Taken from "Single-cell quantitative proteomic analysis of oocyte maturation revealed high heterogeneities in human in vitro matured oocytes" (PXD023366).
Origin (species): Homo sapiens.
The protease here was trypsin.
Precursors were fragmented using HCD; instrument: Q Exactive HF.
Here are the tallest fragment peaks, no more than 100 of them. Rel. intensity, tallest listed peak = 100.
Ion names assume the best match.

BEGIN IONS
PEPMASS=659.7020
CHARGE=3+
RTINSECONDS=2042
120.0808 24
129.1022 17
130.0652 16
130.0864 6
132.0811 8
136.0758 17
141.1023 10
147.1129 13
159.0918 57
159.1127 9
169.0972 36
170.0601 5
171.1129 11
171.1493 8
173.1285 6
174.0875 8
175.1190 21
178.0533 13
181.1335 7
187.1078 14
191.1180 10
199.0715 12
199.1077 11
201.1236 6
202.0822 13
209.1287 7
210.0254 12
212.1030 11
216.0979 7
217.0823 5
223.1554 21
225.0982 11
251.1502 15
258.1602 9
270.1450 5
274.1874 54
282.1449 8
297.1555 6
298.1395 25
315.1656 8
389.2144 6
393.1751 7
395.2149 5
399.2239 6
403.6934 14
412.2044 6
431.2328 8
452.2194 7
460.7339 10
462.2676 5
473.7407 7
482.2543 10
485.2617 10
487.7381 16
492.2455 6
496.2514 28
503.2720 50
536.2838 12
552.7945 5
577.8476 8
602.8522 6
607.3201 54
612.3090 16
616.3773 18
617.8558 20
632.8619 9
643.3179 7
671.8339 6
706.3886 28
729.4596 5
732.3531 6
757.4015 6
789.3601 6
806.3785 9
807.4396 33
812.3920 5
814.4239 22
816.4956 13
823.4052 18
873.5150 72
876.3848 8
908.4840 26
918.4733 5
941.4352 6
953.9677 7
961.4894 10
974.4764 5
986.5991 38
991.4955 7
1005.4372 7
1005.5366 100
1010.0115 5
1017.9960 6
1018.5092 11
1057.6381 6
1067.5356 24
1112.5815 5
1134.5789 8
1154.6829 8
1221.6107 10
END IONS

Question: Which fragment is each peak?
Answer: y(1) at 175.1190; y(2) at 274.1874; y(5) at 616.3773; y(6) at 729.4596; y(7) at 816.4956; y(8) at 873.5150; y(9) at 986.5991; y(10) at 1057.6381; y(11) at 1154.6829; y(11)^2+ at 577.8476; b(5) at 612.3090; b(7) at 823.4052; b(7)^2+ at 412.2044; b(8)^2+ at 460.7339; b(9) at 991.4955; b(9)^2+ at 496.2514; b(10)^2+ at 552.7945; b(7)-NH3 at 806.3785; b(7)-NH3^2+ at 403.6934; b(8)-NH3^2+ at 452.2194; b(9)-NH3 at 974.4764; b(9)-NH3^2+ at 487.7381

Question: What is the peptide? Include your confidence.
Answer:
- RPKDDPNPAIGSITQLVR (very high, 99%)

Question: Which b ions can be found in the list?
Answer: b5, b7, b8, b9 and b10.

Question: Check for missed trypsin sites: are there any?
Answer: 1, on the C-terminal side of K3.